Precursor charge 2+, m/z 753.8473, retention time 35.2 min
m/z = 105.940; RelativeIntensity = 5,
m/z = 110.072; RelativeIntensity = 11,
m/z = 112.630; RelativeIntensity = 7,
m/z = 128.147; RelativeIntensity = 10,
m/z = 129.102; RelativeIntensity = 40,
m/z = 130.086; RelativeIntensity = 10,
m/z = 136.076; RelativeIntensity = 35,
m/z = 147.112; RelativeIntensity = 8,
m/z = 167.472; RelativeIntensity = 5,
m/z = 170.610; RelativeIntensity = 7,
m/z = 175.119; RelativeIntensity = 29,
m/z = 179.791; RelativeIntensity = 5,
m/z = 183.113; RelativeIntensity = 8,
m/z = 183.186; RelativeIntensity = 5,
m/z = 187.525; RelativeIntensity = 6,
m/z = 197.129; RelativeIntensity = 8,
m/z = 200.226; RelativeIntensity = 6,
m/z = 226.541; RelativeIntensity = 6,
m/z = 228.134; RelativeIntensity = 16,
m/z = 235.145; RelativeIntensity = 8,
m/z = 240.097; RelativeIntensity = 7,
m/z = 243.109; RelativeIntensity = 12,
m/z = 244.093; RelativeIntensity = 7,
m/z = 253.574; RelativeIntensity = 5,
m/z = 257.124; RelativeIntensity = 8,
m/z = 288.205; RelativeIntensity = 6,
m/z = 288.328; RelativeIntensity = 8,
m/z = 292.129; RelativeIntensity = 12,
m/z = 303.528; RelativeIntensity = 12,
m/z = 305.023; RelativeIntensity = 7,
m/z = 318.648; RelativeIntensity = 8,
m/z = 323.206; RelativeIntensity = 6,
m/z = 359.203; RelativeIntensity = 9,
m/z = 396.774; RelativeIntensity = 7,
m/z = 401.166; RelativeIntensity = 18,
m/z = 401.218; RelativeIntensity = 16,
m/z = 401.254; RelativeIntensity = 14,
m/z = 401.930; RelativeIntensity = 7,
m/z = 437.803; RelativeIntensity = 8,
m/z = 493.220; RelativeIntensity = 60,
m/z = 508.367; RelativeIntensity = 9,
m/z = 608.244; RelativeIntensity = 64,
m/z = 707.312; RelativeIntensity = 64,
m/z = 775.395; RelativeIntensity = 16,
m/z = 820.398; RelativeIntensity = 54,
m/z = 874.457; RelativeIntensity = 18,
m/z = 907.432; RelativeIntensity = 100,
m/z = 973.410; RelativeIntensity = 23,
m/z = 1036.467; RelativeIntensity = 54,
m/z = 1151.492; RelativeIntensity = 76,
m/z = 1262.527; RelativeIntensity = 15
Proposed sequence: INQDESLVDC[Carbamidomethyl]ASR, high, 99%
Modified residues: carbamidomethylation on C10
Formula: C59H99N19O25S
Bonds covered: 9 of 12
Measured neutral mass: 1505.680 Da
Peak labels: 907.432 [y8] | 1151.492 [y10] | 707.312 [y6] | 608.244 [y5] | 493.220 [y4] | 1036.467 [y9] | 820.398 [y7] | 175.119 [y1] | 228.134 [b2] | 1262.527 [y11-NH3] | 243.109 [internal NQ] | 244.093 [internal QD]

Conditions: In terms of species, the sample is from Schistosoma mansoni. Sample details: material: esophageal fragment; time: adult, 45 days after mouse infection. Digestion of the proteins employed trypsin.